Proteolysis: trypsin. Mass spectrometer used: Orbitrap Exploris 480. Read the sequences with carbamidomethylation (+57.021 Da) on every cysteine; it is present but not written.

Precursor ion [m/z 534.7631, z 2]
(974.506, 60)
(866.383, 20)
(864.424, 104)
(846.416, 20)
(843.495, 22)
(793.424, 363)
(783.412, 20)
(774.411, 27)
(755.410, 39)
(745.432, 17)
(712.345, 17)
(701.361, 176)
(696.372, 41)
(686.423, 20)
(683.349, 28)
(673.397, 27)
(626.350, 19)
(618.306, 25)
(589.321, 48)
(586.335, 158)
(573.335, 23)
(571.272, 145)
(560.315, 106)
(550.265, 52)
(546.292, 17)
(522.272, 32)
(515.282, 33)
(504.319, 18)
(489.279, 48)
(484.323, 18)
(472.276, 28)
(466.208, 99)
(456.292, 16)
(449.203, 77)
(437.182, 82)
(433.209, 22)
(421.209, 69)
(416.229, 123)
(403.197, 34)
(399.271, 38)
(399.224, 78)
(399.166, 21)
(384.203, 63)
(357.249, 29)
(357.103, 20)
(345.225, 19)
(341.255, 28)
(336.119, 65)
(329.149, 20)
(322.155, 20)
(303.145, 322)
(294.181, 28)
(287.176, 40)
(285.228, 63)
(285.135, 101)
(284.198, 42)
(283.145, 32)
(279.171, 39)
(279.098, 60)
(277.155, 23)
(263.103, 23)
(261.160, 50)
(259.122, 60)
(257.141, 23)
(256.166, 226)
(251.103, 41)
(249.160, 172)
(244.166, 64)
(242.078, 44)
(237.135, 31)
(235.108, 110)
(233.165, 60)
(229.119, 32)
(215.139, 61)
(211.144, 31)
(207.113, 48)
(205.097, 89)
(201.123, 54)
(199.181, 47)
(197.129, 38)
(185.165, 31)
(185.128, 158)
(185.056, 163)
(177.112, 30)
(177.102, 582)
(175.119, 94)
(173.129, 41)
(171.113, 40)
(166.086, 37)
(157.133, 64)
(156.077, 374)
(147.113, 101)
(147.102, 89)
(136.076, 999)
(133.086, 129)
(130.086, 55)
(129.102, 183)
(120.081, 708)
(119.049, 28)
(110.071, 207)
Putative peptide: GFYDGIIFH, confident, 99%
Calculated mass: 1067.5076 Da | Mass error: +3.8 ppm | Intensity explained: 51% | Backbone bonds with an ion: 6 of 8 | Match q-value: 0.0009 | Precursor neutral mass: 1067.512 Da
Annotated peaks: 156.077 y1 +H, 303.145 y2 +F, 416.229 y3 +I, 586.335 y5 +GI, 701.361 y6 +D, 864.424 y7 +Y, 205.097 b2 +GF, 285.135 y2-H2O, 683.349 y6-H2O, 846.416 y7-H2O, 177.102 a2, 171.113 internal-GI, 233.165 internal-IF-CO, 251.103 internal-YD-CO, 261.160 internal-IF, 279.098 internal-YD, 284.198 internal-GII, 336.119 internal-YDG, 399.224 internal-DGII, 449.203 internal-YDGI, 110.071 Imm-H, 120.081 Imm-F, 136.076 Imm-Y